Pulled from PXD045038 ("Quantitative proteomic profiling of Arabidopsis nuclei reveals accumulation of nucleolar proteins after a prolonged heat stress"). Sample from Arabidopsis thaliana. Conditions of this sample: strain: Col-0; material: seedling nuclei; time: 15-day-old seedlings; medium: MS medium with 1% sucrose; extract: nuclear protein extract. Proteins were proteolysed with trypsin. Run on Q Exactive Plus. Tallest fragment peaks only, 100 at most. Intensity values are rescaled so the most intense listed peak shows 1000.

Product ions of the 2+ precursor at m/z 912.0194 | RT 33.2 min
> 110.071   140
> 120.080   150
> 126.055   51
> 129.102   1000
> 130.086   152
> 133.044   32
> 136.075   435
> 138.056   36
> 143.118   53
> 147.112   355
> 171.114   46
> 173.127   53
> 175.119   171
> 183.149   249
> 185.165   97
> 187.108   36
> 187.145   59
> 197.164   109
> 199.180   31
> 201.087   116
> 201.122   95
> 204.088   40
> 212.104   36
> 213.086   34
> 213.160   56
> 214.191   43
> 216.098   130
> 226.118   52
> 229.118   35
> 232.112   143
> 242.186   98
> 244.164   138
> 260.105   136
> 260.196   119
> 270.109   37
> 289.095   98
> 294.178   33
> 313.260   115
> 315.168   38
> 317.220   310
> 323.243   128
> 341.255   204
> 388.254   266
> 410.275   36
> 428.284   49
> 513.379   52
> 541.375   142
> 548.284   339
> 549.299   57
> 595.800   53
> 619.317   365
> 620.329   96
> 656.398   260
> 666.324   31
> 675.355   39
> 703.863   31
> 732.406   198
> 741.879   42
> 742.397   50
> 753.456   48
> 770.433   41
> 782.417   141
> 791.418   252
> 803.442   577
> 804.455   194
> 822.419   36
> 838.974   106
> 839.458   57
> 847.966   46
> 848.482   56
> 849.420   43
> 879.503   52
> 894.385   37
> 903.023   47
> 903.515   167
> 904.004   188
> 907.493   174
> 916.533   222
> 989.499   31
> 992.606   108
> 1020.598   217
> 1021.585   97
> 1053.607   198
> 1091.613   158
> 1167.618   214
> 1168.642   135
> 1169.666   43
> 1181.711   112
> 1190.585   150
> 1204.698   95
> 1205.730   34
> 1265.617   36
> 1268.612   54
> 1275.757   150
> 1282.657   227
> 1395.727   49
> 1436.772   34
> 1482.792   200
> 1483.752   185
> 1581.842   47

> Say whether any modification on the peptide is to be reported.
Yes. Modification list: carbamidomethylation on C13.

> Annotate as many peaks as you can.
147.11 = y1 +K; 260.20 = y2 +L; 317.22 = y3 +G; 388.25 = y4 +A; 548.28 = y5 +C[Carbamidomethyl]; 619.32 = y6 +A; 732.41 = y7 +L; 803.44 = y8 +A; 916.53 = y9 +I; 1053.61 = y10 +H; 1167.62 = y11 +N; 1282.66 = y12 +D; 1395.73 = y13 +L; 1482.79 = y14 +S; 741.88 = y14++; 1581.84 = y15 +V; 791.42 = y15++; 847.97 = y16++ +I; 242.19 = b2 +KI; 341.26 = b3 +V; 428.28 = b4 +S; 541.38 = b5 +L; 656.40 = b6 +D; 770.43 = b7 +N; 907.49 = b8 +H; 1020.60 = b9 +I; 1091.61 = b10 +A; 1204.70 = b11 +L; 1275.76 = b12 +A; 782.42 = b15++ +C[Carbamidomethyl]AG; 838.97 = b16++ +L; 129.10 = y1-H2O; 130.09 = y1-NH3; 1265.62 = y12-NH3; 839.46 = y16-NH3++; 323.24 = b3-H2O; 410.28 = b4-H2O; 214.19 = a2; 313.26 = a3; 879.50 = a8; 903.02 = prec-H2O++; 903.52 = prec-NH3++; 143.12 = internal GL-CO; 171.11 = internal GL; 173.13 = internal SL-CO; 185.17 = internal IV-CO; 187.11 = internal VS; 201.12 = internal SL; 213.16 = internal IV; 229.12 = internal LD; 289.10 = internal C[Carbamidomethyl]AG; 110.07 = imm H; 133.04 = imm C(cam)

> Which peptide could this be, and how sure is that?
  KIVSLDNHIALAC[Carbamidomethyl]AGLK | 99%

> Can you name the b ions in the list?
b2, b3, b4, b5, b6, b7, b8, b9, b10, b11, b12, b15 and b16.

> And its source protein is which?
Proteasome subunit alpha type-7-B (PAD2, O24616), residues 62 to 78; it is shared, with other genes numbering 4.

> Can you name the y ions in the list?
y1, y2, y3, y4, y5, y6, y7, y8, y9, y10, y11, y12, y13, y14, y15 and y16.

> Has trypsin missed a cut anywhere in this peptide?
Missed sites: 1, after K1.